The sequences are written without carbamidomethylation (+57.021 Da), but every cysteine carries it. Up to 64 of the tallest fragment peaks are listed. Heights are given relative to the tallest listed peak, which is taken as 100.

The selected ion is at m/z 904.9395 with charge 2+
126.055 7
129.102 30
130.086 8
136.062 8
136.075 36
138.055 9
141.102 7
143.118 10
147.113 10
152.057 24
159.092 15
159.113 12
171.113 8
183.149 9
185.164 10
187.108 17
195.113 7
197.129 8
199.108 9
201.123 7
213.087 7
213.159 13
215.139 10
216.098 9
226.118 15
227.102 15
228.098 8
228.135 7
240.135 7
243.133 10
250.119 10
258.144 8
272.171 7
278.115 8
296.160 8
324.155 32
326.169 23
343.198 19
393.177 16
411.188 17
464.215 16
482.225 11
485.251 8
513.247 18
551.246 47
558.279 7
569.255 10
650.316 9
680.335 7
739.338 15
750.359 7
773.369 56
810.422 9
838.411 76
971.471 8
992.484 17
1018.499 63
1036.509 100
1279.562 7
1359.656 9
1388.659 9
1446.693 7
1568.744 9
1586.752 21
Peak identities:
- y2-H2O, 187.11
- internal-ASV-H2O, 240.14
- internal-ASV, 258.14
- internal-PTP, 296.16
- internal-PPE, 324.16
- internal-PEV, 326.17
- internal-PPES, 411.19
- internal-PPESA, 482.23
- a4, 485.25
- b4, 513.25
- b10-H2O^2, 558.28
- internal-PPESAS, 569.26
- b12^2, 680.34
- b6, 739.34
- b14-H2O^2, 750.36
- y8, 773.37
- a7, 810.42
- b7, 838.41
- y10, 971.47
- b9-H2O, 1018.50
- b9, 1036.51
- b12, 1359.66
- b13, 1446.69
- b15-H2O, 1586.75
First choice: LFDHPEVPTPPESASVS
How sure: 0.90
Next best: n/a
Mods: none
Formula: C81H121N19O28
Mass error: +0.9 ppm
Bonds covered: 6 of 16
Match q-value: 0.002
Protein match: Fatty acid synthase (Fasn, P19096)
Residues: 968-984
Organism: Mus musculus
Measured neutral mass: 1807.864 Da
Termini: one end was not made by the enzyme
Stretches of unproven order: L1-H4, P5-E6, P8-T9, P10-E12, A14-S17

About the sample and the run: This one is from Mus musculus. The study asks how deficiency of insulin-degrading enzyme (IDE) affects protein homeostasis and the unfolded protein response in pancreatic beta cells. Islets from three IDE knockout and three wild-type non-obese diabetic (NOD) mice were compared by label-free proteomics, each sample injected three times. Sample conditions: strain: NOD; material: pancreatic islets. The digestion used trypsin. Analysis was carried out on timsTOF. Note that fragments of known charge are reported as if singly charged.